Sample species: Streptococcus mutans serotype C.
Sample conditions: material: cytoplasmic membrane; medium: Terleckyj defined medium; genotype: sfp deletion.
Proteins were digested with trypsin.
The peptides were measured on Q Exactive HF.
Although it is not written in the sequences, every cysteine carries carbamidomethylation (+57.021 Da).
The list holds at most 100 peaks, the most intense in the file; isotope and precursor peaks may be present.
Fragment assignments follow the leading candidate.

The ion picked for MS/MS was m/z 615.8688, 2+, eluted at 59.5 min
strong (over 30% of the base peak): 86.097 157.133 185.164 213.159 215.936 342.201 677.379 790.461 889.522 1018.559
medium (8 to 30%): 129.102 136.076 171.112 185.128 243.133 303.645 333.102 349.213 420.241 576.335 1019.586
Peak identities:
  349.213 y3
  420.241 y4
  576.335 y6
  677.379 y7
  790.461 y8
  889.522 y9
  1018.559 y10
  213.159 b2
  342.201 b3
  129.102 y1-H2O
  185.164 a2
  171.112 int VA
  243.133 int LE
  86.097 imm. L/I
Candidate sequences:
- VLEVITGVATTK - 99%
Molecular formula: C55H99N13O18
Mass error: -0.0 ppm
Taxon: Streptococcus mutans
Order taken from the database: V1-L2, G7-V8, T10-K12